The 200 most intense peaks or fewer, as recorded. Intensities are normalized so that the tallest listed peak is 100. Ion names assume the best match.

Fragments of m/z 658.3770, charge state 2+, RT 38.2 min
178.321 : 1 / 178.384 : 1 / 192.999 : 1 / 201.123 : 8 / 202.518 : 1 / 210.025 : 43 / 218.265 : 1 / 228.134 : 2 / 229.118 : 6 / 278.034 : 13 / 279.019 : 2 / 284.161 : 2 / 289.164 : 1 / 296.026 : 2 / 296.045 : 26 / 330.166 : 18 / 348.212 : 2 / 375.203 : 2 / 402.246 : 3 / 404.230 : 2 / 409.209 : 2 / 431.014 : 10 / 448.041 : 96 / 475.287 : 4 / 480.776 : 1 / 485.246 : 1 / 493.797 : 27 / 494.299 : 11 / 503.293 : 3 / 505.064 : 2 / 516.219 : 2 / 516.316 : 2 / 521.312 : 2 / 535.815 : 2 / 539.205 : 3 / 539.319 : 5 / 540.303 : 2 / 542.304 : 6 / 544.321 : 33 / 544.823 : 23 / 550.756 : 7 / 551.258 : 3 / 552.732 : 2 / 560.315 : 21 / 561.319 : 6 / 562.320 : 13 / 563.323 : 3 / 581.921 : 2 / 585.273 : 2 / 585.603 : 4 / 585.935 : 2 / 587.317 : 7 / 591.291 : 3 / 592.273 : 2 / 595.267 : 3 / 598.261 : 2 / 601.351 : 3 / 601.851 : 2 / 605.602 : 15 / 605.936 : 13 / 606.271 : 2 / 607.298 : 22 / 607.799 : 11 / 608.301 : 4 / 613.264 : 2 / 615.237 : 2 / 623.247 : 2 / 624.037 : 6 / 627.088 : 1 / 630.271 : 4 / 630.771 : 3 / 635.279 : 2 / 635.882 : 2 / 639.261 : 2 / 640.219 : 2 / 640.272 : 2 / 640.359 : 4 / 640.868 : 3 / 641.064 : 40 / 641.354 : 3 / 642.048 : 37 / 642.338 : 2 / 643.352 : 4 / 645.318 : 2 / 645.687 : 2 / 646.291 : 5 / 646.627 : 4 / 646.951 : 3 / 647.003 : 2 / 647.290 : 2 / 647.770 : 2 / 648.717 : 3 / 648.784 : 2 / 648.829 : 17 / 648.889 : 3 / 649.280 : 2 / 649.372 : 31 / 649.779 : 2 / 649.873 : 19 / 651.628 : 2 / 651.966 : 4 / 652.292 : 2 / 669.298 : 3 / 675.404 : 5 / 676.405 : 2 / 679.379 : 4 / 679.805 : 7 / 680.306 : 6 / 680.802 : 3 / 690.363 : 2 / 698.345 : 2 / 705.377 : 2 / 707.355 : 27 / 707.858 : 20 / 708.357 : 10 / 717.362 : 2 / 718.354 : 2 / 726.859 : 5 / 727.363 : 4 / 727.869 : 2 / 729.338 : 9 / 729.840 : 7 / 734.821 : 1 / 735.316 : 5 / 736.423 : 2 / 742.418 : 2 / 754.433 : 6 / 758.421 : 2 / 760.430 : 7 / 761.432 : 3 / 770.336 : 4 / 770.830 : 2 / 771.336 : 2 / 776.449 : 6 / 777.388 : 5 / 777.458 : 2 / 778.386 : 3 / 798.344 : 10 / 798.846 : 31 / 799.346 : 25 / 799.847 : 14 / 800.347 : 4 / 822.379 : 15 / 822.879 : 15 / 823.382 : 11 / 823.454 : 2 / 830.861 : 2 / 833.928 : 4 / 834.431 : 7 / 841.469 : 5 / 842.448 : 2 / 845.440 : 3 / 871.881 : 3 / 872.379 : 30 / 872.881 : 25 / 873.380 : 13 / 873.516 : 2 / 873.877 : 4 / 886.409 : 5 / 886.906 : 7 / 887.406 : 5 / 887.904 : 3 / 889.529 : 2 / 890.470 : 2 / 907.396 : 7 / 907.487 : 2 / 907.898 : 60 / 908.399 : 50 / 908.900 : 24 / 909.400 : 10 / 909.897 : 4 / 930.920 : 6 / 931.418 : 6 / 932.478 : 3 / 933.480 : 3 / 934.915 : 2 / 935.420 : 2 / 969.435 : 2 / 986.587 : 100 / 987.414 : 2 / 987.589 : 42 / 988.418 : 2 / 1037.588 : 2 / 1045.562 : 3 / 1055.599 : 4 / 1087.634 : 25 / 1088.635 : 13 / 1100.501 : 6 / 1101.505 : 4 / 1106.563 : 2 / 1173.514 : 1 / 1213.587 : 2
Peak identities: y(4) at 475.29, y(5) at 562.32, y(6) at 675.40, y(7) at 776.45, y(8) at 889.53, y(9) at 986.59, y(9)^2+ at 493.80, y(10) at 1087.63, y(10)^2+ at 544.32, b(2) at 229.12, b(3) at 330.17, b(5) at 540.30, b(6) at 641.35, b(7) at 754.43, b(8) at 841.47, b(10) at 1055.60, b(4)-H2O at 409.21, b(7)-H2O at 736.42, b(8)-H2O at 823.45, b(10)-H2O at 1037.59, a(2) at 201.12, precursor-H2O^2+ at 649.37, y(9)^2+ isotope at 494.30, y(10)^2+ isotope at 544.82, y(5) isotope at 563.32, precursor-H2O^2+ isotope at 649.87, y(6) isotope at 676.41, y(7) isotope at 777.46, y(9) isotope at 987.59, y(10) isotope at 1088.64
Hits:
- DITPITLSTINK (confidence 50%)
- DITPITLSTLNK (confidence 50%)

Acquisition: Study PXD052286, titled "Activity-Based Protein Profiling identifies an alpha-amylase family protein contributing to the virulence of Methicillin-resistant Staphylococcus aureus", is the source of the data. Taxonomy: Staphylococcus aureus. Activity-based protein profiling was used to find active retaining glycosidases in methicillin-resistant Staphylococcus aureus as possible drug targets. Live USA300 JE2 cells were labelled with a cocktail of three biotinylated glycosidase probes or with DMSO vehicle, in three biological replicates, and the probe-bound proteins were enriched on streptavidin and identified by LC-MS/MS. Candidate enzymes were then tested by CRISPRi silencing for growth, biofilm formation and virulence. Conditions of this sample: strain: USA300 JE2; material: cells; medium: tryptic soy agar with 100 mM MgCl2; time: 24 h growth; extract: streptavidin enrichment of probe-labelled proteins. Proteins were proteolysed with trypsin. Precursors were fragmented using CID; instrument: LTQ Orbitrap.